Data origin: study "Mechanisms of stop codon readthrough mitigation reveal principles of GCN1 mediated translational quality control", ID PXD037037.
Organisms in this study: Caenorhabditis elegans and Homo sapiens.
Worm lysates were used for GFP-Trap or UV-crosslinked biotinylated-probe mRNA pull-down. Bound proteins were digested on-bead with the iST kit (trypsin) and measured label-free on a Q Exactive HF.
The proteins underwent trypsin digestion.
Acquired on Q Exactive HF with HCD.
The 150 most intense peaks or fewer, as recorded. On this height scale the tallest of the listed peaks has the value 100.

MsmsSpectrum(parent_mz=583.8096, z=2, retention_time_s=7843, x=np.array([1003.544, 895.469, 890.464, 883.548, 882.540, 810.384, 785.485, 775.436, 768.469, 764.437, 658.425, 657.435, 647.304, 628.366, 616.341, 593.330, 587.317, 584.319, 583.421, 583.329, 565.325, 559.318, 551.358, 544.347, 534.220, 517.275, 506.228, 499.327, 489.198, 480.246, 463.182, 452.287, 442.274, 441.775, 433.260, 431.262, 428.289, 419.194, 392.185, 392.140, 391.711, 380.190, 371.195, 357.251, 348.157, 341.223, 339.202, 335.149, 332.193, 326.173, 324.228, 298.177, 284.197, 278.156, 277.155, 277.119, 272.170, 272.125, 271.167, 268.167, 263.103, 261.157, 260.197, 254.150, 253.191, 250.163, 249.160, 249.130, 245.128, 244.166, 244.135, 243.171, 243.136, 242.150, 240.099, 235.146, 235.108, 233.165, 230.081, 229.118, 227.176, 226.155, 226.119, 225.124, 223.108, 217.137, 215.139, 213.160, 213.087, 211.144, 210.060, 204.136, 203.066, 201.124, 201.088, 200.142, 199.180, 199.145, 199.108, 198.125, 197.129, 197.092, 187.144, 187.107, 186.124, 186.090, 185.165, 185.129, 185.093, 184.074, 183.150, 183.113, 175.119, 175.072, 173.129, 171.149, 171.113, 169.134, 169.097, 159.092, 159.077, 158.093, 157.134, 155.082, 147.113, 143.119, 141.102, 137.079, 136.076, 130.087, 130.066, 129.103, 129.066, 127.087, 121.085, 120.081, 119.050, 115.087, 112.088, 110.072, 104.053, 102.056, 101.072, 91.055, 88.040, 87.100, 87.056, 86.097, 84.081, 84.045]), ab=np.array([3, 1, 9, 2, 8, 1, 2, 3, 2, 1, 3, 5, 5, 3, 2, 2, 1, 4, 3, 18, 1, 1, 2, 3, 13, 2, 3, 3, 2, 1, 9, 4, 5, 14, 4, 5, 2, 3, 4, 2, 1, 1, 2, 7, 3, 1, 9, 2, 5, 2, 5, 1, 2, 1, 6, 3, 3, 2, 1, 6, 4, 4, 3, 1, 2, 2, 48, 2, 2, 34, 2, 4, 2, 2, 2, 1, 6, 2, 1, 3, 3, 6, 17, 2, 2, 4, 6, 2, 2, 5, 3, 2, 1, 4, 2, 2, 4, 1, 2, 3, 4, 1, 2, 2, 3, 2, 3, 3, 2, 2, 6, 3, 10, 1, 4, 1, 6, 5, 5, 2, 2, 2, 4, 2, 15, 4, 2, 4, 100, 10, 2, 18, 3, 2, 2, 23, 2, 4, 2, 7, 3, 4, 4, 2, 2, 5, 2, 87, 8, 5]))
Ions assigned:
mz,ion
147.113,y1
244.166,y2
357.251,y3
428.289,y4
499.327,y5
628.366,y6
775.436,y7
890.464,y8
1003.544,y9
277.155,b2
392.185,b3
129.103,y1-H2O
130.087,y1-NH3
226.155,y2-H2O
249.160,a2
157.134,internal-AL-CO
183.150,internal-LP-CO
185.129,internal-AL
201.088,internal-EA
201.124,internal-LD-CO
211.144,internal-LP
229.118,internal-LD
235.108,internal-DF-CO
263.103,internal-DF
272.125,internal-EAA
277.119,internal-FE
348.157,internal-FEA
419.194,internal-FEAA
463.182,internal-DFEA
84.045,immonium E-H2O
84.081,immonium K-NH3
86.097,immonium L/I
88.040,immonium D
102.056,immonium E
120.081,immonium F
136.076,immonium Y
87.100,immonium L/I iso1
121.085,immonium F iso1
137.079,immonium Y iso1
250.163,a2 iso1
278.156,b2 iso1
Top hit: YLDFEAALPK
Est. probability: 99%
Formula: C56H83N11O16
Precursor error: +2.3 ppm
Intensity explained: 57%
Backbone bonds with an ion: 9 of 9
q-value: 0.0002
Protein: Glycosyl hydrolase family 63 C-terminal domain-containing protein (CELE_R03E9.2, Q21662)
Stretches of unproven order: none